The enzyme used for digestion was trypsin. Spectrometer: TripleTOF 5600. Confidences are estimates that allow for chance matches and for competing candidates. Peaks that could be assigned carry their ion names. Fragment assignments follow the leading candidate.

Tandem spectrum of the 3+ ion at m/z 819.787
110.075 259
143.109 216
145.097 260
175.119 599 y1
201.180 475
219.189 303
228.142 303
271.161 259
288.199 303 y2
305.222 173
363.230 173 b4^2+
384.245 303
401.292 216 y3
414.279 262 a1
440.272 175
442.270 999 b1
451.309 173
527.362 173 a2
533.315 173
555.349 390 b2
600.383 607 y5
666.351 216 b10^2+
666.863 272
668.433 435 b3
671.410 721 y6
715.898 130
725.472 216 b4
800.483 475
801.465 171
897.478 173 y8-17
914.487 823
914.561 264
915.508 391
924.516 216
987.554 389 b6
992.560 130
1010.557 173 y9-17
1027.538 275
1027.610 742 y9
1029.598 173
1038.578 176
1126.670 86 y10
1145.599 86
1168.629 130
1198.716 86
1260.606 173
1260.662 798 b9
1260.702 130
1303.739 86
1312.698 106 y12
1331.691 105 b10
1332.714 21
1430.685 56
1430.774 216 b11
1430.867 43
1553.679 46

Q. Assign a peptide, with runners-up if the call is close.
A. [+304.2054]-HILGFDTGDAVLNEAAQILR 99%

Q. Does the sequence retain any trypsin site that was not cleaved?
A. None present.

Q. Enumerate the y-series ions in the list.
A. y1, y2, y3, y5, y6, y9, y10 and y12.

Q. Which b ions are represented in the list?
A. b1, b2, b3, b4, b6, b9, b10 and b11.

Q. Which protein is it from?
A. RNA transcription, translation and transport factor protein (RTRAF, Q9Y224), residues 186 to 205.